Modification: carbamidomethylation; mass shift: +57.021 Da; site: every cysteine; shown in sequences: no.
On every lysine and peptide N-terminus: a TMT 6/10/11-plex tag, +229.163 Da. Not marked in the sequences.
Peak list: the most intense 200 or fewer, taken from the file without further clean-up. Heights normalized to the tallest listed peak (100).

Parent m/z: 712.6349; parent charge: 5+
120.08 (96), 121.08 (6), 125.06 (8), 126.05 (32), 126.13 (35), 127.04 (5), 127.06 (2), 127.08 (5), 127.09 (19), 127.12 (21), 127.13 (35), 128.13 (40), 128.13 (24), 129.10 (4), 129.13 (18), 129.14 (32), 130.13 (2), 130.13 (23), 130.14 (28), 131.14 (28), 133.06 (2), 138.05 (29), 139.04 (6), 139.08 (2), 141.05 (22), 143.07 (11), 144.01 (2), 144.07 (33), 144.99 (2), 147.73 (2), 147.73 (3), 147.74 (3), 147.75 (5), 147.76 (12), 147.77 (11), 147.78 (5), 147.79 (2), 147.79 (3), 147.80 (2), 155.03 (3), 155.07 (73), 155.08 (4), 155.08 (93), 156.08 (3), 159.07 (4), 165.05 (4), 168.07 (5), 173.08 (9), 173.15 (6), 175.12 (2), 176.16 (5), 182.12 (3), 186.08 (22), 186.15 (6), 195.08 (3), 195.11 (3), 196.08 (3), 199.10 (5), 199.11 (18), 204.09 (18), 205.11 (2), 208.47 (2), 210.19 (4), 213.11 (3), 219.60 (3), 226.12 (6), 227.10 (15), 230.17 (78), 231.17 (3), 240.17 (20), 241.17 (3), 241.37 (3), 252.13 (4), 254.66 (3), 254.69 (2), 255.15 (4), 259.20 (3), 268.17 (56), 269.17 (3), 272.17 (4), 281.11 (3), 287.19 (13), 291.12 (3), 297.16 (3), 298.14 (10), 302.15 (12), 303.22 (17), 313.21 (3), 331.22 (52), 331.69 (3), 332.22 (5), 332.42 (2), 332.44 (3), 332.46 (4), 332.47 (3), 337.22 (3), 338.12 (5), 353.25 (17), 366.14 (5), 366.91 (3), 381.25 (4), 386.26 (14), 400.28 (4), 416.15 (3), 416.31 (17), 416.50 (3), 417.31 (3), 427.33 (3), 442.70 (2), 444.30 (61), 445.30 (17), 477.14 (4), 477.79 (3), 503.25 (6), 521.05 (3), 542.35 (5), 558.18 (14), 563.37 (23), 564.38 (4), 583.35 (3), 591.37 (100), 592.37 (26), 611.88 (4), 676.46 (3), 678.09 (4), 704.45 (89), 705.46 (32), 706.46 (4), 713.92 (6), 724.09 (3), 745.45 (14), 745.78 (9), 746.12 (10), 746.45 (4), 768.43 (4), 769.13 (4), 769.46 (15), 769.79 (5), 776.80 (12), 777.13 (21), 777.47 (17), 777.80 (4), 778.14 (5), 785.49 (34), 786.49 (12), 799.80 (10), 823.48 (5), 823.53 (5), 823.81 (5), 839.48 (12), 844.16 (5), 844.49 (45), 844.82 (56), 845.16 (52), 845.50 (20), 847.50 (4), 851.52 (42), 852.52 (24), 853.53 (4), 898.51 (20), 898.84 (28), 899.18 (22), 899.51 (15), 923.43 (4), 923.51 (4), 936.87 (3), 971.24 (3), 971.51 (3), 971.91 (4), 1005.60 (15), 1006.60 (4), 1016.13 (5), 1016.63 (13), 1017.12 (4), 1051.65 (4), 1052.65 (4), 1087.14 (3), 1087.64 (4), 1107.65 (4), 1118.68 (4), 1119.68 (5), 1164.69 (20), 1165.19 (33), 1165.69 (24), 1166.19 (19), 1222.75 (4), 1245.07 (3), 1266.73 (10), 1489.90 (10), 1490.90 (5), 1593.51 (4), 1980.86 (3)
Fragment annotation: 175.12 [y1]; 272.17 [y2]; 768.43 [y7]; 1222.75 [y9]; 611.88 [y9++]; 1489.90 [y12]; 745.45 [y12++]; 1016.13 [y15++]; 1051.65 [y16++]; 1164.69 [y18++]; 776.80 [y18+++]; 331.22 [b1]; 444.30 [b2]; 591.37 [b3]; 704.45 [b4]; 851.52 [b5]; 1005.60 [b7]; 1118.68 [b8]; 255.15 [y2-NH3]; 1107.65 [y17-NH3++]; 303.22 [a1]; 416.31 [a2]; 563.37 [a3]; 676.46 [a4]; 823.53 [a5]; 268.17 [int PGL]; 297.16 [int PQA]; 298.14 [int PEA]; 302.15 [int FPG]; 381.25 [int PGLL]; 542.35 [int PSK]; 839.48 [int PEAPSK]; 120.08 [imm(F)]; 230.17 [cleaved tag]; 126.13 [tag reporter]; 127.12 [tag reporter]; 127.13 [tag reporter]; 128.13 [tag reporter]; 128.13 [tag reporter]; 129.13 [tag reporter]; 129.14 [tag reporter]; 130.13 [tag reporter]; 130.13 [tag reporter]; 130.14 [tag reporter]; 131.14 [tag reporter]; 121.08 [imm(F) isotope]; 231.17 [cleaved tag isotope]; 269.17 [int PGL isotope]; 332.22 [b1 isotope]; 417.31 [a2 isotope]; 445.30 [b2 isotope]; 564.38 [a3 isotope]; 592.37 [b3 isotope]; 705.46 [b4 isotope]; 706.46 [b4 2nd isotope]; 777.13 [y18+++ isotope]; 777.47 [y18+++ 2nd isotope]; 777.80 [y18+++ 3rd isotope]; 852.52 [b5 isotope]; 853.53 [b5 2nd isotope]; 1006.60 [b7 isotope]; 1165.19 [y18++ isotope]; 1165.69 [y18++ 2nd isotope]; 1166.19 [y18++ 3rd isotope]; 1490.90 [y12 isotope]
Rank 1: TLFIFPGLLPEAPSKPGLPKPQATVPR (confidence 99%)
Modifications: only the fixed ones | Error: +2.0 ppm | Matched intensity: 53% | Bond coverage: 15 of 26 | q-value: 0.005 | Protein match: Protein GPR108 (GPR108, Q9NPR9) | Protein positions: 136-162 | Species: Homo sapiens | Residues whose order the peaks leave open: P6-G7, P10-E11, P13-K15, P16-L18, P19-K20, P21-V25

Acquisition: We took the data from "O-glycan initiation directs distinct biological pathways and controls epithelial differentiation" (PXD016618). The biological material was derived from Homo sapiens. Reduction, alkylation, tryptic digestion, neuraminidase desialylation, TMT10plex labelling of wild type and GALNT1/2/3 knockout clones, Jacalin lectin weak affinity enrichment, high pH fractionation; nanoLC on Orbitrap Fusion with HCD/ETD fragmentation. Conditions of this sample: run type: fraction series; strain: HaCaT; material: keratinocyte cell line; extract: Jacalin lectin enriched desialylated O-glycopeptides; method: TMT10plex, Orbitrap Fusion, HCD/ETD; mixed conditions: wild type, GALNT1 knockout, GALNT2 knockout, GALNT3 knockout (three clones each); fraction: high pH fraction 8. Proteolysis: trypsin.